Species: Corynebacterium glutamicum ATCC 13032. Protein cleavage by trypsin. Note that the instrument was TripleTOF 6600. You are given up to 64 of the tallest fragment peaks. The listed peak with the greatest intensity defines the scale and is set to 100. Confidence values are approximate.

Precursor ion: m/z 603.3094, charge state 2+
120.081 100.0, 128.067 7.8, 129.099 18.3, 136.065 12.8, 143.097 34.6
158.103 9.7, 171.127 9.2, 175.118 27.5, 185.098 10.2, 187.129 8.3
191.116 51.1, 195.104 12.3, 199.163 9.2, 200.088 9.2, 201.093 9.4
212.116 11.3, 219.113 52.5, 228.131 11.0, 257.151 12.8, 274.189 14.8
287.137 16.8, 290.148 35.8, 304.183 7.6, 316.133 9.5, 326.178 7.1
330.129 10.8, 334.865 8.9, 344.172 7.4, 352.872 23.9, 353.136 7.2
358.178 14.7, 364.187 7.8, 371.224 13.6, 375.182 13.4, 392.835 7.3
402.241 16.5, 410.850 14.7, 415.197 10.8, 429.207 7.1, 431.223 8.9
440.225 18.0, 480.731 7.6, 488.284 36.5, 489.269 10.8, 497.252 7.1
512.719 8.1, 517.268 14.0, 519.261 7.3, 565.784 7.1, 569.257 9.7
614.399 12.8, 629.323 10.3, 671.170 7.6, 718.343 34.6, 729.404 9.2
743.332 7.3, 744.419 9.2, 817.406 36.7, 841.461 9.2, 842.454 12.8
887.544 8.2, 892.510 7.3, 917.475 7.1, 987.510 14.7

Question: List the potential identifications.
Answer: FAAVVDDIAER [99%]

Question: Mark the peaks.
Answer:
ion	m/z
imm(F)	120.08
y1	175.12
a2	191.12
b2	219.11
y2-17	287.14
b3	290.15
internal-VDD	330.13
y3-17	358.18
b5	488.28
b7	718.34
y7	817.41
y9	987.51